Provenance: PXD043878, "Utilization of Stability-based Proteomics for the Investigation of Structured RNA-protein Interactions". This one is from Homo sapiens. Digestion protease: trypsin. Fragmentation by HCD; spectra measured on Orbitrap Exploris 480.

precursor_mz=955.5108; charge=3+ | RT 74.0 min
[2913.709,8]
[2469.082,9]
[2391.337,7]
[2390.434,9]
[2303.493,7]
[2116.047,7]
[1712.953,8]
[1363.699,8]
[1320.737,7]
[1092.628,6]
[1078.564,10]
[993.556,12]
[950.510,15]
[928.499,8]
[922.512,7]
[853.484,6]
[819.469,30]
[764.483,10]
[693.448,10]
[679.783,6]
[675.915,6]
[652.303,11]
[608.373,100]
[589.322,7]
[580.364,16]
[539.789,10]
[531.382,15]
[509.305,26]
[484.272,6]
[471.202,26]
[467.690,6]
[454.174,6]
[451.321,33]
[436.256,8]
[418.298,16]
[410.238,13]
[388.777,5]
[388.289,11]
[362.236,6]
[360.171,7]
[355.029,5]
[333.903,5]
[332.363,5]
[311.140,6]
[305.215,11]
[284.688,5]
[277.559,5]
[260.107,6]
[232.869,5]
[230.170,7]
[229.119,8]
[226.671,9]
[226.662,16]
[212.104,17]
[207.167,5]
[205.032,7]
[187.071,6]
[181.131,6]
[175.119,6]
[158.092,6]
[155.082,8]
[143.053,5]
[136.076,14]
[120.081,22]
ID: (tmtpro)-GFVPNMQVEGVFYVNDALEK(tmtpro)
Confidence in the match: firm
Molecular formula: C119[13C]14H204N26[15N]4O37S | Theoretical neutral mass: 2863.5075 Da | Mass error: +1.1 ppm | Intensity explained: 56% | Backbone bonds with an ion: 13 of 19 | Protein: RNA-splicing ligase RtcB homolog (RTCB, Q9Y3I0) | Location: 25-44 | Species: Homo sapiens | Precursor neutral mass: 2863.511 Da | Residues the ladder does not order: P4-N5, V8-G10, V11-Y13, N15-D16
What each peak is:
120.081 Imm-F
136.076 Imm-Y
187.071 int(EG)
212.104 int(PN)
229.119 int(VE)
260.107 int(MQ)
305.215 tag ion
311.140 int(FY)
362.236 b1
451.321 y1
471.202 int(PNMQ)
509.305 b2
580.364 y2
608.373 b3
693.448 y3
764.483 y4
819.469 b5
922.512 a6
950.510 b6
993.556 y6
1078.564 b7
1092.628 y7
1363.699 b10